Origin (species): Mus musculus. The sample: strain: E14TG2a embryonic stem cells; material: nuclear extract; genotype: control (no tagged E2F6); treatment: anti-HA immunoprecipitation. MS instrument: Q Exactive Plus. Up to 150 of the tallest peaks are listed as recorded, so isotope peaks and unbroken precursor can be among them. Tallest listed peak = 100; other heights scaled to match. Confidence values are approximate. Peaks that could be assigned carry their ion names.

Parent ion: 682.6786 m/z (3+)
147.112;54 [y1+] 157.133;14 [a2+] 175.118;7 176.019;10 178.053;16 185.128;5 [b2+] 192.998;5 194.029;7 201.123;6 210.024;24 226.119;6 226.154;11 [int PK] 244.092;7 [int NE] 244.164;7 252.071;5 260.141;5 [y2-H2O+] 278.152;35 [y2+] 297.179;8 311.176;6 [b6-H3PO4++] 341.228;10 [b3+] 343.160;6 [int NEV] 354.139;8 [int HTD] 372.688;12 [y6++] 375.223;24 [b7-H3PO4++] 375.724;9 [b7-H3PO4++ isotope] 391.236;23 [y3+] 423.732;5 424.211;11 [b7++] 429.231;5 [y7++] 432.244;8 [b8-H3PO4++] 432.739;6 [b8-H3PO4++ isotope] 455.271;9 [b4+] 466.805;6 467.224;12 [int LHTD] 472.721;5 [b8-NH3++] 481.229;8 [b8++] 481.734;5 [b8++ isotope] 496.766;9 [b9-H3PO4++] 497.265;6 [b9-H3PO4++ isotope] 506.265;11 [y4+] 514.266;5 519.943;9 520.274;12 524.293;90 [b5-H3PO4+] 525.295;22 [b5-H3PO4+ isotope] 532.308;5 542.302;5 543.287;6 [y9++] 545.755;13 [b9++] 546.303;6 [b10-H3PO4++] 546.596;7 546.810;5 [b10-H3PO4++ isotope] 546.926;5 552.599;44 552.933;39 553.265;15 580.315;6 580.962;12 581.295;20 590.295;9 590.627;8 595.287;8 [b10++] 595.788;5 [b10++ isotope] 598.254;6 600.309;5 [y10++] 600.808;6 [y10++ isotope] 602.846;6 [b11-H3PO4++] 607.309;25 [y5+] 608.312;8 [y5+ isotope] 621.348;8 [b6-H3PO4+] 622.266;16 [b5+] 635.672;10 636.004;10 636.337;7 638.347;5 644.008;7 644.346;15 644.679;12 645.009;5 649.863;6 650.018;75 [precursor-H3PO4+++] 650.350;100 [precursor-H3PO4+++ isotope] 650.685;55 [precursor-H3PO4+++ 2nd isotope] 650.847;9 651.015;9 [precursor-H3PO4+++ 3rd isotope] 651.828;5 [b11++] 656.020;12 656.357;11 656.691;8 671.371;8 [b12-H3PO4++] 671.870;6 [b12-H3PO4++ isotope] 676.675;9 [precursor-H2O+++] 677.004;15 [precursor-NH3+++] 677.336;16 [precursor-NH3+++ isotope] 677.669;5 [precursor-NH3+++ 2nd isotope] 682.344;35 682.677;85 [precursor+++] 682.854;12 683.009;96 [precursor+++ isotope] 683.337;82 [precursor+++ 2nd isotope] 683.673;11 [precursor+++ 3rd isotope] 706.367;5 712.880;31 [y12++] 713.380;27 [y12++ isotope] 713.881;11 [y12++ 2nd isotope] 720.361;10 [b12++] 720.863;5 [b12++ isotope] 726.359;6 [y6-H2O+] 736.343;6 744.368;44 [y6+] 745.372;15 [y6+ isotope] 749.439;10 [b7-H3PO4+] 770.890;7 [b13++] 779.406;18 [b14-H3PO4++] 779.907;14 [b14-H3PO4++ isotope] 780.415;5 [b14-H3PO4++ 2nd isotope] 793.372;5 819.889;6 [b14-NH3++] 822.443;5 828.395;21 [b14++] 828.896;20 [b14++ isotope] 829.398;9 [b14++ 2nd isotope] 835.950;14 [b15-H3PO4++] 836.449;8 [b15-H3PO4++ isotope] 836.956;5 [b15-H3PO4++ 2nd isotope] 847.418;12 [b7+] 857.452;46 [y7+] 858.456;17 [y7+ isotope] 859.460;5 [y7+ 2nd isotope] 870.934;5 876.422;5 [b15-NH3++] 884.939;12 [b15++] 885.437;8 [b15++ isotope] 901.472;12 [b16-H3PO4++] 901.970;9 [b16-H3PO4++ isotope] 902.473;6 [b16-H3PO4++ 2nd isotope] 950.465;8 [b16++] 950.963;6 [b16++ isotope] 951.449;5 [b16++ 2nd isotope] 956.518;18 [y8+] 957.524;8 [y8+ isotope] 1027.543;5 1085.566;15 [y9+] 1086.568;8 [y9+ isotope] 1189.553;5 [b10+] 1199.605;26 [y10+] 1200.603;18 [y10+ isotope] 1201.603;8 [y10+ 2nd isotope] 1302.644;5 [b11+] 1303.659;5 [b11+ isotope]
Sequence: ALRNS(ph)PKNEVLHTDIMK
P(correct): 0.99
Monoisotopic mass: 2045.0129 Da; Mass error: +0.5 ppm; Intensity explained: 77%; Cleavages seen: 14 of 16; Neutral mass: 2045.014 Da